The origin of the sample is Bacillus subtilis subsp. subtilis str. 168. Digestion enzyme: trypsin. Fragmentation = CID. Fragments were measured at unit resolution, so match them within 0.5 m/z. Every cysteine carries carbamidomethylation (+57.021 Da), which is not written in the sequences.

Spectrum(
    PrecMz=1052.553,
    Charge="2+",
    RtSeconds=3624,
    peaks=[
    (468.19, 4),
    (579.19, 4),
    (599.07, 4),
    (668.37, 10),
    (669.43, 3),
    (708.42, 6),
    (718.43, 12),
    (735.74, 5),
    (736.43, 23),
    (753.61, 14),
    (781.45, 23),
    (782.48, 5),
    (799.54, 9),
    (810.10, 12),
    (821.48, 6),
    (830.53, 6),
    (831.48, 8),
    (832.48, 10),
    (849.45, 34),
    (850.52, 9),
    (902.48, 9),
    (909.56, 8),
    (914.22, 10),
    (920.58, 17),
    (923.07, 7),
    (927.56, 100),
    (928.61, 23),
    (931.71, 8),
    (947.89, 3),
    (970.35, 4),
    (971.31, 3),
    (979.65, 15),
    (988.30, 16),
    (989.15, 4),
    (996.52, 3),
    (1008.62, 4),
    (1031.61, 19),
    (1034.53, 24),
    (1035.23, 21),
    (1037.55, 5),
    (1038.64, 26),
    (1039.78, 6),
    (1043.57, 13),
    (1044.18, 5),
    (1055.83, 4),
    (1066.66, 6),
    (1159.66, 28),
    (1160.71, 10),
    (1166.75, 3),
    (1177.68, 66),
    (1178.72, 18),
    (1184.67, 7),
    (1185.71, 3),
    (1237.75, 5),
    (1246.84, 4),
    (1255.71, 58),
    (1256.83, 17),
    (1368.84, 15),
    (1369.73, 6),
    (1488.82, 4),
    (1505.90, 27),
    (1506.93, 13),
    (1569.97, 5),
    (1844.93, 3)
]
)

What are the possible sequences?
1) EINEIHIAEQPPSKEELK | secure, 99%

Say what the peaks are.
y7	830.53
y8 +P	927.56
y10 +EQ	1184.67
y11 +A	1255.71
y12 +I	1368.84
y13 +H	1505.90
y13(2+)	753.61
y14(2+) +I	810.10
y16(2+) +NE	931.71
y17(2+) +I	988.30
b6	736.43
b7 +I	849.45
b8 +A	920.58
b10 +EQ	1177.68
b16	1844.93
y8-H2O	909.56
y9-H2O	1037.55
y9-NH3	1038.64
y10-H2O	1166.75
y11-H2O	1237.75
y13-NH3	1488.82
b4-H2O	468.19
b6-H2O	718.43
b7-H2O	831.48
b7-NH3	832.48
b8-H2O	902.48
b9-H2O	1031.61
b10-H2O	1159.66
b14-NH3	1569.97
a6	708.42
a7	821.48
parent-H2O(2+)	1043.57
b7 isotope	850.52
y8 isotope	928.61
y9-NH3 isotope	1039.78
b10-H2O isotope	1160.71
b10 isotope	1178.72
y10 isotope	1185.71
y11 isotope	1256.83
y12 isotope	1369.73
y13 isotope	1506.93

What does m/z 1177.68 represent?
The peak at m/z 1177.68 comes from b10, that is, the first 10 residues (EINEIHIAEQ), charge 1+.

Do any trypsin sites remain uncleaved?
Yes; the enzyme missed 1, after K14.